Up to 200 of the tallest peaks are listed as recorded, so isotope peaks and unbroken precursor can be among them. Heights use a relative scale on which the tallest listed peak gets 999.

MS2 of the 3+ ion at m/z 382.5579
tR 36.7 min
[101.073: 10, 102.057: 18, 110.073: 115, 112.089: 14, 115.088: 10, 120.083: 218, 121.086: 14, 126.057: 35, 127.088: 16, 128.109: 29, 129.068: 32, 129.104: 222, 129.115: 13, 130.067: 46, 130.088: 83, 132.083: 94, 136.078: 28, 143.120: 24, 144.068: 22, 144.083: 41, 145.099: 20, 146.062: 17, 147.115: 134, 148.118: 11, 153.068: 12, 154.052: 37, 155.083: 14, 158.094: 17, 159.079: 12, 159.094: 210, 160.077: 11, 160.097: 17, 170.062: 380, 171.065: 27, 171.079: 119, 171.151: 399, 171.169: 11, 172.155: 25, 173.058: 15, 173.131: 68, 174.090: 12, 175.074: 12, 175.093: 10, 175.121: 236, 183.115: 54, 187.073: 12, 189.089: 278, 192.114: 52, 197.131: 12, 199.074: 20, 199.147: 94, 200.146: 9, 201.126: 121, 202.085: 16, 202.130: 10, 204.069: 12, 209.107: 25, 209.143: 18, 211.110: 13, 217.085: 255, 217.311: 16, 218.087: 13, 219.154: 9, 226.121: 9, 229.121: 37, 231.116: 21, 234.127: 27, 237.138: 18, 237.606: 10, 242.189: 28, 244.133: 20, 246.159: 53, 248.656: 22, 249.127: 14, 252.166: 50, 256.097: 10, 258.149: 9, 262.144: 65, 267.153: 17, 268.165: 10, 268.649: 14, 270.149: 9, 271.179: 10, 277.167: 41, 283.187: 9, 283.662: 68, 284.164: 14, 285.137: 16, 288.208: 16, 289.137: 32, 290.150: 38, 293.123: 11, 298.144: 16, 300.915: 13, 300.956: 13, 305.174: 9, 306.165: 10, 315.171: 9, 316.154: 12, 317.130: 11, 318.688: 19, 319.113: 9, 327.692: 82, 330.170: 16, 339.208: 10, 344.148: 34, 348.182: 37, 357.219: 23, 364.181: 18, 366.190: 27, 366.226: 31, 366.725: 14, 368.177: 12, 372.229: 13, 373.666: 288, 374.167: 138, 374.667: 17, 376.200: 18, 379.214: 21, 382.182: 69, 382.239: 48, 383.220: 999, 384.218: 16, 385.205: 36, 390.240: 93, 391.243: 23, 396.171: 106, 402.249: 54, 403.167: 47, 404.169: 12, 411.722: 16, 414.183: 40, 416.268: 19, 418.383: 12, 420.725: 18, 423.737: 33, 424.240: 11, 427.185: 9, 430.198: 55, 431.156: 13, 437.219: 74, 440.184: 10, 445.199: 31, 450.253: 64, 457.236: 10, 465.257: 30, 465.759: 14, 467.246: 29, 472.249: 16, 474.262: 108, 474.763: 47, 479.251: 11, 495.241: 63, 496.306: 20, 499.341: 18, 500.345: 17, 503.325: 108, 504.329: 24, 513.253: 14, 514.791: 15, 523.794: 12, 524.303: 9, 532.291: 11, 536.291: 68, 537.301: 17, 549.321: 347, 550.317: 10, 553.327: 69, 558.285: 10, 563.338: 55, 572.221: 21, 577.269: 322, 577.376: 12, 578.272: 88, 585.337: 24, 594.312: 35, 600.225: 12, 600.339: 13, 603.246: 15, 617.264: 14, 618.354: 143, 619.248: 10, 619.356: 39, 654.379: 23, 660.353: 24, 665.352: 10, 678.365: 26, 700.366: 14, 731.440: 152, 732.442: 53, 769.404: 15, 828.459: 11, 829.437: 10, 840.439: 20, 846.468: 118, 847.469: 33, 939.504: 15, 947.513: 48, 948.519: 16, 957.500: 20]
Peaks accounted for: y1 +K = 147.115; y2 +D = 262.144; y3 +K = 390.240; y4 +L = 503.325; y4^2 = 252.166; y5 +D = 618.354; y6 +L = 731.440; y6^2 = 366.226; y7 +D = 846.468; y7^2 = 423.737; y8 +T = 947.513; y8^2 = 474.262; y9^2 +V = 523.794; b2 +VV = 199.147; y1-H2O = 129.104; y1-NH3 = 130.088; y2-H2O = 244.133; y3-H2O = 372.229; y5-H2O = 600.339; y6-H2O^2 = 357.219; y7-H2O = 828.459; y7-NH3 = 829.437; y8-H2O^2 = 465.257; y9-H2O^2 = 514.791; a2 = 171.151; internal VTD-H2O = 298.144; internal VTD = 316.154; internal TDL = 330.170; internal DLD = 344.148; internal TDLD = 445.199; internal DLDL = 457.236; internal DLKD = 472.249; y1 isotope = 148.118; a2 isotope = 172.155; y6^2 isotope = 366.725; y3 isotope = 391.243; y7^2 isotope = 424.240; y8-H2O^2 isotope = 465.759; y8^2 isotope = 474.763; y4 isotope = 504.329; y5 isotope = 619.356; y6 isotope = 732.442; y7 isotope = 847.469; y8 isotope = 948.519
Best hit: VVTDLDLKDK
Match confidence: high, 99%
Could also be: none
PTMs: none; Theoretical neutral mass: 1144.6340 Da; Error: +15.6 ppm; Cleavages seen: 9 of 9; Stretches of unproven order: none

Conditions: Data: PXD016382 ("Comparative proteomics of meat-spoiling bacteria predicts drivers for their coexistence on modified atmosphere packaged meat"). Sample details: material: bacterial cells; medium: meat simulation medium; time: exponential growth phase. For digestion, trypsin was used. For these measurements the instrument was Q Exactive HF-X and fragmentation was done by HCD.